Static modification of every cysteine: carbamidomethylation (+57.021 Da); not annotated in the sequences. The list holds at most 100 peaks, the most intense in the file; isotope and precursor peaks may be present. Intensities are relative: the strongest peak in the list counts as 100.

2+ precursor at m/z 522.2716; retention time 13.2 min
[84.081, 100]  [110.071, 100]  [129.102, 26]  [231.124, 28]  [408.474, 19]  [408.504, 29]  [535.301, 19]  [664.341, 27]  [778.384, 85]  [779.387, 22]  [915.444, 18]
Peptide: KHNENFVR (near certain)
PTMs: none
Formula: C45H70N16O13
Calculated mass: 1042.5308 Da
Cleavages seen: 4 of 7
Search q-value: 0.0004
Peptide ends: one end was not made by the enzyme
Peak identities: 84.081 (imm. K-NH3), 110.071 (imm. H), 535.301 (y4+), 664.341 (y5+), 778.384 (y6+), 779.387 (y6+ isotope), 915.444 (y7+)

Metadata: Sample: Homo sapiens. Sample details: material: neutrophil extracellular trap proteins (nuclease-released); treatment: PMA (phorbol 12-myristate 13-acetate); dose: 50 nM; time: 4 h stimulation; medium: RPMI 1640 with 2% human AB serum. The digest was prepared with trypsin. What were the spectra measured on? Q Exactive.